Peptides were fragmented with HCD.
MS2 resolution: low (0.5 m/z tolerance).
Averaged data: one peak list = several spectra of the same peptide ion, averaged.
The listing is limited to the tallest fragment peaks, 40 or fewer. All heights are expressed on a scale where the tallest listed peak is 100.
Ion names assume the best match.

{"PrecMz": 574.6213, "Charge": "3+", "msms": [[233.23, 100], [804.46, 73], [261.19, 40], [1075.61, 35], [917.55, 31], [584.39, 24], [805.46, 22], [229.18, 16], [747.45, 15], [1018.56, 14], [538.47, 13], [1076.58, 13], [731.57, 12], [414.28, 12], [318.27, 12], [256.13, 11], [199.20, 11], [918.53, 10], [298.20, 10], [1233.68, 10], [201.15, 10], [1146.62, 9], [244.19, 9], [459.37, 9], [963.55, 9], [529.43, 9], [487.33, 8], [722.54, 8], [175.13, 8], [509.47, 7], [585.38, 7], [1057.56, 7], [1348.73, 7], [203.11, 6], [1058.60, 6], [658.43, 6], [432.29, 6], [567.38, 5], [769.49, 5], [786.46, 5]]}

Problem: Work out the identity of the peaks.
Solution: y3 318.27; y5 584.39; y6 747.45; y7 804.46; y8 917.55; y8(2+) 459.37; y9 1018.56; y10 1075.61; y10(2+) 538.47; y11 1146.62; y12 1233.68; y13 1348.73; y5-NH3 567.38; y7-H2O 786.46; y10-H2O 1057.56; y10-H2O(2+) 529.43; a2 233.23; y2-NH3 or b2-NH3 244.19; y2 or b2 261.19; b14-H2O(2+) or y14-H2O(2+) 722.54; y14(2+) or b14(2+) 731.57; y5+i 585.38; y10+i 1076.58

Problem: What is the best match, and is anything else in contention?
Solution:
#1 FLIDSAGTIGYHEGNK: confident, 99%